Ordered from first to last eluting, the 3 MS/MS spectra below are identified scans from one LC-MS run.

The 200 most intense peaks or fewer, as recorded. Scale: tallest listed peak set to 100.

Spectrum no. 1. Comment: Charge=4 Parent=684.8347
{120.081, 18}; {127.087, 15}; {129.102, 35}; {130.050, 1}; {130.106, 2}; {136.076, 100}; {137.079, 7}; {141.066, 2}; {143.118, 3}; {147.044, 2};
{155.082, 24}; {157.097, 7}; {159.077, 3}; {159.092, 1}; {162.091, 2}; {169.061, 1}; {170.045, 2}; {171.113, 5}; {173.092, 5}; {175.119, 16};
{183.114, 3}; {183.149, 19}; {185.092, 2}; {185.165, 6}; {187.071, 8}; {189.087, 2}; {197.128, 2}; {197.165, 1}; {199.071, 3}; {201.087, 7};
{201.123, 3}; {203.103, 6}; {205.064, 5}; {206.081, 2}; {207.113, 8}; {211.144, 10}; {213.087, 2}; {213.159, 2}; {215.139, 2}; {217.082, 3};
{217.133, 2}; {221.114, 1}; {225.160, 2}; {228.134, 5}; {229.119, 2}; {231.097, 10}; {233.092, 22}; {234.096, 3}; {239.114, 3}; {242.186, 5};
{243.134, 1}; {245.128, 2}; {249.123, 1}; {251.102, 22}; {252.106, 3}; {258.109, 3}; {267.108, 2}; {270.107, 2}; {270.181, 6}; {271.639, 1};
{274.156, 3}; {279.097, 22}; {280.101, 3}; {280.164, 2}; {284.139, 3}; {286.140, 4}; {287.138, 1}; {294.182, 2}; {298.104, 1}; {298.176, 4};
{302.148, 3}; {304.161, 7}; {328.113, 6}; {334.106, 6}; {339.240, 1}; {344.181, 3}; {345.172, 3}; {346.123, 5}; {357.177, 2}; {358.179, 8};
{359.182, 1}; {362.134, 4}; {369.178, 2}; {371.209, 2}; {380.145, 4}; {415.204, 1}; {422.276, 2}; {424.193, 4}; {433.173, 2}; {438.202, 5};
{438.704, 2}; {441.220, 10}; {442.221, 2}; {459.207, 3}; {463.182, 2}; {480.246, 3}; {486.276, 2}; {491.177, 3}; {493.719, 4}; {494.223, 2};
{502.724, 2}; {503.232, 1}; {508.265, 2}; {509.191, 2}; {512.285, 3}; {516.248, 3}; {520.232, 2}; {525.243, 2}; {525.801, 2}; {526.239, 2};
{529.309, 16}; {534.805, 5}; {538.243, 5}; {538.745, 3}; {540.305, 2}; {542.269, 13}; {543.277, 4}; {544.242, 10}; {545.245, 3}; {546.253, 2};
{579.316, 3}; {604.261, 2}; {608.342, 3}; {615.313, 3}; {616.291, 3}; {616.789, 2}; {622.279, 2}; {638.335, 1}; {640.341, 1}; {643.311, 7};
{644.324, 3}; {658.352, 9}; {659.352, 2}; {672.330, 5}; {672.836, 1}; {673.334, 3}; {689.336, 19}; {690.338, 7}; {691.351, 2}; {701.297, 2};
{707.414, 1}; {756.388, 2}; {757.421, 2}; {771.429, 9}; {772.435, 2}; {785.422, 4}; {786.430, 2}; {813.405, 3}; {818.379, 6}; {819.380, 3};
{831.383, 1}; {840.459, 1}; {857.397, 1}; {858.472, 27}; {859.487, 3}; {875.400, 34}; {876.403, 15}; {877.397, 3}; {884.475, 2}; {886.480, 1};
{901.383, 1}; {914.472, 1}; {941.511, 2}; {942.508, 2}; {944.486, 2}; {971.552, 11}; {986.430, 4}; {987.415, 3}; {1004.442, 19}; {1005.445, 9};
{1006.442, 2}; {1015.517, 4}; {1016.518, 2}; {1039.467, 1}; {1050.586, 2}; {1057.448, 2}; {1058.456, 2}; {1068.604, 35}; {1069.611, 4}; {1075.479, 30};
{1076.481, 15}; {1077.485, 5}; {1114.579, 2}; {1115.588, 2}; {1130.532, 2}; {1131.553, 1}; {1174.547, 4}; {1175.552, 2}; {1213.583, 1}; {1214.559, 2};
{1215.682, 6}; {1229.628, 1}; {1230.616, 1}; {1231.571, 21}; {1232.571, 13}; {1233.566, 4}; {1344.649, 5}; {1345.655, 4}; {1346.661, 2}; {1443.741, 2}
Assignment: YDTELKPIM[Oxidation]GEVIGVAEGEFTHER
P(correct): 0.99
Share of listed intensity explained: 68%; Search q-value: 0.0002; Protein match: 5'-nucleotidase family protein (TDE_2257, Q73KG1); Location: 335-358; Organism: Treponema denticola
Peak annotations: [(175.12, "y(1) +R"), (304.16, "y(2) +E"), (441.22, "y(3) +H"), (221.11, "y(3)^2"), (542.27, "y(4) +T"), (271.64, "y(4)^2"), (689.34, "y(5) +F"), (345.17, "y(5)^2"), (818.38, "y(6) +E"), (875.40, "y(7) +G"), (438.20, "y(7)^2"), (1004.44, "y(8) +E"), (502.72, "y(8)^2"), (1075.48, "y(9) +A"), (538.24, "y(9)^2"), (1174.55, "y(10) +V"), (1231.57, "y(11) +G"), (616.29, "y(11)^2"), (1344.65, "y(12) +I"), (1114.58, "y(20)^2"), (615.31, "y(22)^4 +TE"), (279.10, "b(2) +YD"), (380.15, "b(3) +T"), (509.19, "b(4) +E"), (287.14, "y(2)-NH3"), (424.19, "y(3)-NH3"), (525.24, "y(4)-NH3"), (857.40, "y(7)-H2O"), (986.43, "y(8)-H2O"), (987.42, "y(8)-NH3"), (493.72, "y(8)-H2O^2"), (1058.46, "y(9)-NH3"), (362.13, "b(3)-H2O"), (491.18, "b(4)-H2O"), (604.26, "b(5)-H2O"), (415.20, "b(7)-H2O^2"), (251.10, "a(2)"), (129.10, "internal GV-CO"), (143.12, "internal IG-CO"), (157.10, "internal GV"), (159.08, "internal GE-CO"), (169.06, "internal GE-H2O"), (171.11, "internal IG"), (173.09, "internal AE-CO"), (183.15, "internal PI-CO"), (185.17, "internal VI-CO"), (187.07, "internal GE"), (189.09, "internal DT-CO"), (199.07, "internal DT-H2O"), (201.09, "internal AE"), (201.12, "internal EV-CO"), (203.10, "internal TE-CO"), (205.06, "internal M[Oxidation]G"), (211.14, "internal PI"), (213.09, "internal TE-H2O"), (213.16, "internal VI"), (215.14, "internal EL-CO"), (217.08, "internal DT"), (228.13, "internal GVA"), (229.12, "internal EV"), (231.10, "internal TE"), (239.11, "internal TH"), (242.19, "internal LK"), (243.13, "internal EL"), (249.12, "internal FT"), (258.11, "internal AEG"), (267.11, "internal HE"), (270.18, "internal VIG"), (286.14, "internal GEV"), (328.11, "internal DTE-H2O"), (334.11, "internal M[Oxidation]GE"), (339.24, "internal LKP"), (344.18, "internal TEL"), (346.12, "internal DTE"), (357.18, "internal GVAE"), (358.18, "internal PIM[Oxidation]"), (433.17, "internal M[Oxidation]GEV"), (459.21, "internal DTEL"), (463.18, "internal EGEF"), (486.28, "internal KPIM[Oxidation]"), (544.24, "internal PIM[Oxidation]GE"), (643.31, "internal PIM[Oxidation]GEV"), (120.08, "imm. F"), (136.08, "imm. Y"), (130.11, "internal GV-CO 13C"), (137.08, "imm. Y 13C"), (252.11, "a(2) 13C"), (280.10, "b(2) 13C"), (359.18, "internal PIM[Oxidation] 13C"), (438.70, "y(7)^2 13C"), (442.22, "y(3) 13C"), (494.22, "y(8)-H2O^2 13C"), (538.75, "y(9)^2 13C"), (545.25, "internal PIM[Oxidation]GE 13C"), (546.25, "internal PIM[Oxidation]GE 13C2"), (616.79, "y(11)^2 13C"), (690.34, "y(5) 13C"), (819.38, "y(6) 13C"), (876.40, "y(7) 13C"), (1005.45, "y(8) 13C"), (1006.44, "y(8) 13C2"), (1076.48, "y(9) 13C"), (1077.49, "y(9) 13C2"), (1175.55, "y(10) 13C"), (1232.57, "y(11) 13C"), (1233.57, "y(11) 13C2"), (1345.66, "y(12) 13C"), (1346.66, "y(12) 13C2")]
Probable second peptide in the scan: GPFPLSIEPTGVR (2+), giving b(2) 155.08, b(3) 302.15, b(5) 512.29, y(5) 529.31, y(6) 658.35, y(8) 858.47, y(9) 971.55, y(10) 1068.60

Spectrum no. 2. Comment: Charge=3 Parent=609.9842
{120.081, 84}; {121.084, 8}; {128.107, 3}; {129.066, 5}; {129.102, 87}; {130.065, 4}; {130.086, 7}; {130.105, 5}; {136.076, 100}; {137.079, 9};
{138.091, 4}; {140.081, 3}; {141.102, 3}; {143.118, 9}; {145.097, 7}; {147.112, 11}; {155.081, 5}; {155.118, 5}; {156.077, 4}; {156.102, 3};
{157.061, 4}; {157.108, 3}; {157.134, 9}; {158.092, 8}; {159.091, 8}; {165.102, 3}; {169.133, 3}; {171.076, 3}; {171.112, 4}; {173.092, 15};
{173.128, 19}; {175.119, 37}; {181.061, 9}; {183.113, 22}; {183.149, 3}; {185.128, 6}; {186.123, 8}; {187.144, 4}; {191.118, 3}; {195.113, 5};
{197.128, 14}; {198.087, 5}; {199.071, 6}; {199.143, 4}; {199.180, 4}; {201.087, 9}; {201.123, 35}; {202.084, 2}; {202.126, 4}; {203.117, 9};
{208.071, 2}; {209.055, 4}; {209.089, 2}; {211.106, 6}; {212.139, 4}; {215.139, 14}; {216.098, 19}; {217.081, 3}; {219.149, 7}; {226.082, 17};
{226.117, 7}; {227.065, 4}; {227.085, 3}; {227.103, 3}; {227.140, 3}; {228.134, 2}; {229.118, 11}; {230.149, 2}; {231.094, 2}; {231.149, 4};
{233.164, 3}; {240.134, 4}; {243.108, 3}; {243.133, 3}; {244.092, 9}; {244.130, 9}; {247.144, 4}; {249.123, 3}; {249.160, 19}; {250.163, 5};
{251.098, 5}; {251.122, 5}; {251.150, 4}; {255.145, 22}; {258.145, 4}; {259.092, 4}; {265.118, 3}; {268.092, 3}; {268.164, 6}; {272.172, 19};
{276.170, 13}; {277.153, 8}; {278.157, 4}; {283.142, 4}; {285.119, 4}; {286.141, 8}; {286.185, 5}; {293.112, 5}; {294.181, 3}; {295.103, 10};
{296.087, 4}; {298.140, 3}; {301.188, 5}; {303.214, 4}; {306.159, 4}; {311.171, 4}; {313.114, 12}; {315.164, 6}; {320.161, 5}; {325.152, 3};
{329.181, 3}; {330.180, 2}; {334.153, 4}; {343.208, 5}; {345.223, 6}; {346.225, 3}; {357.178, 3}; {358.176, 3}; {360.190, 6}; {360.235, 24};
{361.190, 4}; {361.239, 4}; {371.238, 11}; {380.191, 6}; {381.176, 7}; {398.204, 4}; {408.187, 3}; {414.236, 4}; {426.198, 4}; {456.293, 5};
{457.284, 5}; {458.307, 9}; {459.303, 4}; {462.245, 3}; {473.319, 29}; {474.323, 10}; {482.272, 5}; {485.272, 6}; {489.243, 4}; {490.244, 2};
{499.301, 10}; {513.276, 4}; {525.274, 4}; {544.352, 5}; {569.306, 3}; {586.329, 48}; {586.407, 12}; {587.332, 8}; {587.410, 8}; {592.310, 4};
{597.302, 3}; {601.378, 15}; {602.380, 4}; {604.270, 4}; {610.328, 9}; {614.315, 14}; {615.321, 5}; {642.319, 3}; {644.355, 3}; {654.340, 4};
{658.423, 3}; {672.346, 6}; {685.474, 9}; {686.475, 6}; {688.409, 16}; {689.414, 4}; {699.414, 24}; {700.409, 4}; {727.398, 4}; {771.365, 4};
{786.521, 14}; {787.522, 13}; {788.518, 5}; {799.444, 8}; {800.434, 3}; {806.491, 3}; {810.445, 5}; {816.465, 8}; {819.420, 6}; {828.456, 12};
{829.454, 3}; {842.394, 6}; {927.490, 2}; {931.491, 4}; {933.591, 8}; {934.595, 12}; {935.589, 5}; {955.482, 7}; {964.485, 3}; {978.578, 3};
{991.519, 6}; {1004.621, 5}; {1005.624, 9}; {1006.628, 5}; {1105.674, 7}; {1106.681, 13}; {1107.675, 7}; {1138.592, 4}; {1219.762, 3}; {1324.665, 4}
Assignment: EVFKWFYEISQVPR
P(correct): 0.99
Share of listed intensity explained: 33%; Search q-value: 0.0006; Protein match: Cytosol non-specific dipeptidase (TDE_2228, Q73KJ0); Location: 11-24; Organism: Treponema denticola
Peak annotations: [(175.12, "y(1) +R"), (272.17, "y(2) +P"), (371.24, "y(3) +V"), (186.12, "y(3)^2"), (499.30, "y(4) +Q"), (586.33, "y(5) +S"), (699.41, "y(6) +I"), (828.46, "y(7) +E"), (991.52, "y(8) +Y"), (1138.59, "y(9) +F"), (1324.67, "y(10) +W"), (229.12, "b(2) +EV"), (157.11, "y(1)-H2O"), (158.09, "y(1)-NH3"), (255.15, "y(2)-NH3"), (482.27, "y(4)-NH3"), (569.31, "y(5)-NH3"), (810.45, "y(7)-H2O"), (211.11, "b(2)-H2O"), (358.18, "b(3)-H2O"), (244.13, "b(4)-NH3^2"), (672.35, "b(5)-H2O"), (819.42, "b(6)-H2O"), (201.12, "a(2)"), (311.17, "internal ISQ-H2O"), (315.16, "internal SQV"), (329.18, "internal ISQ"), (120.08, "imm. F"), (136.08, "imm. Y"), (159.09, "imm. W"), (121.08, "imm. F 13C"), (137.08, "imm. Y 13C"), (202.13, "a(2) 13C"), (587.33, "y(5) 13C"), (829.45, "y(7) 13C")]
Probable second peptide in the scan: ENSLYLTAFTVIGIRK (3+), giving y(1) 147.11, b(2) 244.09, y(2) 303.21, y(4) 473.32, y(5) 586.41, y(6) 685.47, y(7) 786.52, y(8) 933.59, y(9) 1004.62, y(10) 1105.67

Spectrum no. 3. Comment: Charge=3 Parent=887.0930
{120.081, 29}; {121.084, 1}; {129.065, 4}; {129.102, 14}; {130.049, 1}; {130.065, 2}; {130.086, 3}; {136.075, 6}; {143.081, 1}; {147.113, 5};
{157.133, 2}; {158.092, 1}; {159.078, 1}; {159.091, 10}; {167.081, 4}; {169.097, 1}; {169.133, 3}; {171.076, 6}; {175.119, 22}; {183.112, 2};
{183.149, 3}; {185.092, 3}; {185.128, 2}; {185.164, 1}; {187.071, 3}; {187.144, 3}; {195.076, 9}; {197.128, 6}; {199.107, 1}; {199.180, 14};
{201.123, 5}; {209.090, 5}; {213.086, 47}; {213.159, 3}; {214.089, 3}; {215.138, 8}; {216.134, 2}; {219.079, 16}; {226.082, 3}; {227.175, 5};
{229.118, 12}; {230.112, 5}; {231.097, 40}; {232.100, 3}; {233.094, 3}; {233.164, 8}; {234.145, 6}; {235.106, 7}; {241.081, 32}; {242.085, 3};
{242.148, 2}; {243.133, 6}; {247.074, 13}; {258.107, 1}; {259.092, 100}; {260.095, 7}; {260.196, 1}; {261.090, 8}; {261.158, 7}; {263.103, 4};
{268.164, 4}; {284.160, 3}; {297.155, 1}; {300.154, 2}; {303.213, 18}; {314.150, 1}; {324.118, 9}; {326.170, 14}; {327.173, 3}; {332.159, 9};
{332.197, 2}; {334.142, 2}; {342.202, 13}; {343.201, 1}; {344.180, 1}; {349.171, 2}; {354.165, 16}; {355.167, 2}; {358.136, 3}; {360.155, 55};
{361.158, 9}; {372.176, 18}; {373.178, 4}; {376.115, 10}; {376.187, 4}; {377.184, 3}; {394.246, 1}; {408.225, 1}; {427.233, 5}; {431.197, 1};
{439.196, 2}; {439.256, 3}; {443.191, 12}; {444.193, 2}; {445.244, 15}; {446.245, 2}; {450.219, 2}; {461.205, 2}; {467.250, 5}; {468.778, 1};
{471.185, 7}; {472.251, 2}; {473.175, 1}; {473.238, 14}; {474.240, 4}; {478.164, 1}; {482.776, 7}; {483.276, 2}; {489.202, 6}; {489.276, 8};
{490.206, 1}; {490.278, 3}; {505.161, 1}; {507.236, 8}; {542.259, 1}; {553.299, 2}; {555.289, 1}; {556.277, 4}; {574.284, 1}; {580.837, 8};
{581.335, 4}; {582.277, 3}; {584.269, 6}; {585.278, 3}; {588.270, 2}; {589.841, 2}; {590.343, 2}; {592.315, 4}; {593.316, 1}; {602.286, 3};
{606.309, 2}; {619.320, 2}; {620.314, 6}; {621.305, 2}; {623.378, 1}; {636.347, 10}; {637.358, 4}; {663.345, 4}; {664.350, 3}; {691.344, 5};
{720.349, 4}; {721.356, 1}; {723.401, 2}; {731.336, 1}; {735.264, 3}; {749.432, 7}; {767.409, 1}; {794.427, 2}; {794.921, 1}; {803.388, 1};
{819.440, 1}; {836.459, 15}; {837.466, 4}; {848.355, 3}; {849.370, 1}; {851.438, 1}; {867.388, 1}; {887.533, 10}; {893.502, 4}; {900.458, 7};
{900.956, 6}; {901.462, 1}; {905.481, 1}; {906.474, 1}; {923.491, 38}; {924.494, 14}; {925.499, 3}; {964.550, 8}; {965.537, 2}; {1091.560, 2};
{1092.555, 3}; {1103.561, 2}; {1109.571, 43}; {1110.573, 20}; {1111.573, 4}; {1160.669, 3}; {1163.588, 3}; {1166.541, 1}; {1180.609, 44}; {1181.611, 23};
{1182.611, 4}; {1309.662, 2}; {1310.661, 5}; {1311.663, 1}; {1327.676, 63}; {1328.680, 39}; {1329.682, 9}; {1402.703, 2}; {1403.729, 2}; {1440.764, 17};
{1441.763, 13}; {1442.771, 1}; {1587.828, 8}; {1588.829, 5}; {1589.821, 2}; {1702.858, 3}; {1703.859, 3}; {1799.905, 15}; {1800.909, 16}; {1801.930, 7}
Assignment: EEIIDMEPDFIFAWSSLFGEKR
P(correct): 0.99
Share of listed intensity explained: 75%; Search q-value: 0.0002; Protein match: Iron compound ABC transporter, periplasmic iron compound-binding protein, putative (TDE_0758, Q73PN9); Location: 119-140; Organism: Treponema denticola
Peak annotations: [(175.12, "y(1) +R"), (303.21, "y(2) +K"), (489.28, "y(4) +GE"), (636.35, "y(5) +F"), (749.43, "y(6) +L"), (836.46, "y(7) +S"), (923.49, "y(8) +S"), (1109.57, "y(9) +W"), (555.29, "y(9)^2"), (1180.61, "y(10) +A"), (1327.68, "y(11) +F"), (1440.76, "y(12) +I"), (1587.83, "y(13) +F"), (1702.86, "y(14) +D"), (1799.91, "y(15) +P"), (900.46, "y(15)^2"), (259.09, "b(2) +EE"), (372.18, "b(3) +I"), (158.09, "y(1)-NH3"), (472.25, "y(4)-NH3"), (619.32, "y(5)-NH3"), (819.44, "y(7)-NH3"), (905.48, "y(8)-H2O"), (906.47, "y(8)-NH3"), (1091.56, "y(9)-H2O"), (1163.59, "y(10)-NH3"), (1309.66, "y(11)-H2O"), (1310.66, "y(11)-NH3"), (241.08, "b(2)-H2O"), (354.17, "b(3)-H2O"), (467.25, "b(4)-H2O"), (582.28, "b(5)-H2O"), (231.10, "a(2)"), (344.18, "a(3)"), (183.11, "internal SL-H2O"), (185.09, "internal PD-CO"), (187.07, "internal GE"), (199.18, "internal II-CO"), (201.12, "internal SL"), (213.09, "internal PD"), (215.14, "internal EI-CO"), (219.08, "internal DM-CO"), (227.18, "internal II"), (229.12, "internal ID"), (233.09, "internal ME-CO"), (233.16, "internal FI-CO"), (235.11, "internal DF-CO"), (243.13, "internal EI"), (247.07, "internal DM"), (261.09, "internal ME"), (261.16, "internal FI"), (263.10, "internal DF"), (332.20, "internal IFA"), (334.14, "internal FGE"), (342.20, "internal IID"), (360.16, "internal PDF"), (376.12, "internal DME"), (376.19, "internal DFI"), (408.23, "internal FIF"), (473.24, "internal IIDM"), (489.20, "internal IDME"), (691.34, "internal PDFIFA"), (120.08, "imm. F"), (159.09, "imm. W"), (121.08, "imm. F 13C"), (214.09, "internal PD 13C"), (232.10, "a(2) 13C"), (242.09, "b(2)-H2O 13C"), (260.10, "b(2) 13C"), (355.17, "b(3)-H2O 13C"), (361.16, "internal PDF 13C"), (373.18, "b(3) 13C"), (474.24, "internal IIDM 13C"), (490.21, "internal IDME 13C"), (490.28, "y(4) 13C"), (837.47, "y(7) 13C"), (900.96, "y(15)^2 13C"), (901.46, "y(15)^2 13C2"), (924.49, "y(8) 13C"), (925.50, "y(8) 13C2"), (1092.56, "y(9)-H2O 13C"), (1110.57, "y(9) 13C"), (1111.57, "y(9) 13C2"), (1181.61, "y(10) 13C"), (1182.61, "y(10) 13C2"), (1311.66, "y(11)-NH3 13C"), (1328.68, "y(11) 13C"), (1329.68, "y(11) 13C2"), (1441.76, "y(12) 13C"), (1442.77, "y(12) 13C2"), (1588.83, "y(13) 13C"), (1589.82, "y(13) 13C2"), (1703.86, "y(14) 13C"), (1800.91, "y(15) 13C")]

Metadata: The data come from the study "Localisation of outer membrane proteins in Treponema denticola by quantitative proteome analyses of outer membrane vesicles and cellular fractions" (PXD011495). The sample under study is from Treponema denticola ATCC 35405. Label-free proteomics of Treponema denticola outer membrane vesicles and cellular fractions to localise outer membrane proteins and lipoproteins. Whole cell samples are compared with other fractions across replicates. The sample: strain: ATCC 35405. Enzyme: trypsin. Instrument used: Q Exactive.